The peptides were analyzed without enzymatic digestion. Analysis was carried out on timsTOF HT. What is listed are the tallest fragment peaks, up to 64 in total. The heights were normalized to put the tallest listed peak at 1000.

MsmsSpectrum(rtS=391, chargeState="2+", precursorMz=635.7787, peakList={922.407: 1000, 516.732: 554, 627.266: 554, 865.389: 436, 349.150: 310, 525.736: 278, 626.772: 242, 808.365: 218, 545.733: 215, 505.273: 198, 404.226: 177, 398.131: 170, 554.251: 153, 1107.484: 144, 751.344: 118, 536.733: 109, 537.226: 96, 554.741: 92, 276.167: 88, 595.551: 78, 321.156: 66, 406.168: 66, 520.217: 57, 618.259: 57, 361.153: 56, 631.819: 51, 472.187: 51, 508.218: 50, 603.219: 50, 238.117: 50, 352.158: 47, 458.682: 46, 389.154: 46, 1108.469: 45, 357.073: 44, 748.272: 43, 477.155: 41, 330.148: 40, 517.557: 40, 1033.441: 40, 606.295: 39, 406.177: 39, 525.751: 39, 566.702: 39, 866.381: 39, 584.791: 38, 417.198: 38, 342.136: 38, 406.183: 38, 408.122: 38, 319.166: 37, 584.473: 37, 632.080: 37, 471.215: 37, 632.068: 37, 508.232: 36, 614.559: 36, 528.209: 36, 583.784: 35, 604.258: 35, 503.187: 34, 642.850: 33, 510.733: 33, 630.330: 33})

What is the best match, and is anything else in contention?
YGQGGGDMTQTR (confident)

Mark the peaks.
276.167: y2; 321.156: a3; 349.150: b3; 361.153: internal-MTQ; 404.226: y3; 406.168: b4; 503.187: b6-NH3; 505.273: y4; 516.732: y10-H2O++; 520.217: b6; 525.736: y10++; 545.733: y11-NH3++; 554.251: y11++; 626.772: precursor-H2O++; 627.266: precursor-NH3++; 748.272: b8-H2O; 751.344: y6; 808.365: y7; 865.389: y8; 922.407: y9; 1033.441: y10-NH3; 1107.484: y11